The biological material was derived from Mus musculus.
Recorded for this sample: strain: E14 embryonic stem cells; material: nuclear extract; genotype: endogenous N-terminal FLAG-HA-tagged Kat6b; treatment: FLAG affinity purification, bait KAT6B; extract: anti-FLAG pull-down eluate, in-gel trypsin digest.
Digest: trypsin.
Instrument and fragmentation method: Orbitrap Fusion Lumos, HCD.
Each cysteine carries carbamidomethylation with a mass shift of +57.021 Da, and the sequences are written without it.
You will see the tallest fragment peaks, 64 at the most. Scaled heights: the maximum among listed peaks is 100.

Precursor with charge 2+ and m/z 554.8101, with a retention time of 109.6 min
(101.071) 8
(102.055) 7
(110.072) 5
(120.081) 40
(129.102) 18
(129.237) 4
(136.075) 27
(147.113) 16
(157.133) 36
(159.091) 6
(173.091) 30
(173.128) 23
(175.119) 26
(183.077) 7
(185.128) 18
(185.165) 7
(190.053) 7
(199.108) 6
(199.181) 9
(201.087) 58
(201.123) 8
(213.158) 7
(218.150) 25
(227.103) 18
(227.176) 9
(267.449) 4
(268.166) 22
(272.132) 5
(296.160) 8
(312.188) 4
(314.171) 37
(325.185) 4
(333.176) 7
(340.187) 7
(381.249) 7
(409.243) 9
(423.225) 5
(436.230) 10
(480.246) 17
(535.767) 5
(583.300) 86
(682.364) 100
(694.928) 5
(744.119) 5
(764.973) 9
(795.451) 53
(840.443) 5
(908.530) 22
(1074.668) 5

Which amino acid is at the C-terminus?
Arginine, written R.

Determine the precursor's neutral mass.
Neutral mass = 2 × (m/z − 1.00728) = 1107.606 Da.

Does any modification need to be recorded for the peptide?
None to report.

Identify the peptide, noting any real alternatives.
EALLVFFNR
Probability correct: 99%

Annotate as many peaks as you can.
682.364 -> y5, 583.300 -> y4, 201.087 -> b2, 795.451 -> y6, 120.081 -> imm. F, 314.171 -> b3, 157.133 -> int. AL-CO, 173.091 -> a2, 175.119 -> y1, 908.530 -> y7, 185.128 -> int. AL, 436.230 -> y3, 409.243 -> b4-H2O, 199.181 -> int. LL-CO, 227.176 -> int. LL, 296.160 -> b3-H2O, 183.077 -> b2-H2O, 185.165 -> int. LV-CO, 213.158 -> int. LV, 333.176 -> y5-NH3 2+, 102.055 -> a1, 272.132 -> y2-NH3

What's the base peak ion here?
Ion y5 is the peak at m/z 682.364: the last 5 residues (VFFNR), charge 1+.

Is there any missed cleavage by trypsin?
Missed cleavages: none.

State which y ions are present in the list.
y1, y3, y4, y5, y6 and y7.

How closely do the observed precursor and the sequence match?
The expected m/z is 554.8111, making the error -1.8 ppm.